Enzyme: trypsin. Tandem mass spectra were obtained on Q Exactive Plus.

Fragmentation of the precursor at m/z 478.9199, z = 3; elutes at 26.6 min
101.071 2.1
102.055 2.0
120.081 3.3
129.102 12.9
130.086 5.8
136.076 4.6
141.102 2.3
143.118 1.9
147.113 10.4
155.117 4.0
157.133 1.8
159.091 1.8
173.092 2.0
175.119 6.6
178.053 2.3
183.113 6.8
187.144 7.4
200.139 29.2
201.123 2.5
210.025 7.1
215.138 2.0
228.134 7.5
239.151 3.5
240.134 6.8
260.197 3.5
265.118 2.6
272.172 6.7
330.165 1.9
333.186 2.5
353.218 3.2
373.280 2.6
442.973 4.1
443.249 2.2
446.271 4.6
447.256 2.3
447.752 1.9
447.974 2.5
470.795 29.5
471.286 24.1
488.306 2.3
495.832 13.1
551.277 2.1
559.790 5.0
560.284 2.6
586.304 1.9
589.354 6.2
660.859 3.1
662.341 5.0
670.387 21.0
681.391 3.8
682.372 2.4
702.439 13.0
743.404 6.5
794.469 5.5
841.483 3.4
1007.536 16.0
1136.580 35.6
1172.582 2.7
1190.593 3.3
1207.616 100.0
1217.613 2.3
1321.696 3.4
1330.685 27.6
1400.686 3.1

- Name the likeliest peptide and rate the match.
  1) NLAENTLNAYRR - 0.99

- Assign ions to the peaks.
  1207.616 → y10
1136.580 → y9
200.139 → a2
1007.536 → y8
228.134 → b2
187.144 → internal TL-CO
175.119 → y1
559.790 → y9-H2O++
662.341 → y5-NH3
136.076 → imm. Y
1190.593 → y10-NH3
660.859 → y11++
560.284 → y9-NH3++
215.138 → internal TL
102.055 → imm. E

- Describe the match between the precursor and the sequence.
  The deviation from the calculated m/z of 478.9198 is +0.2 ppm.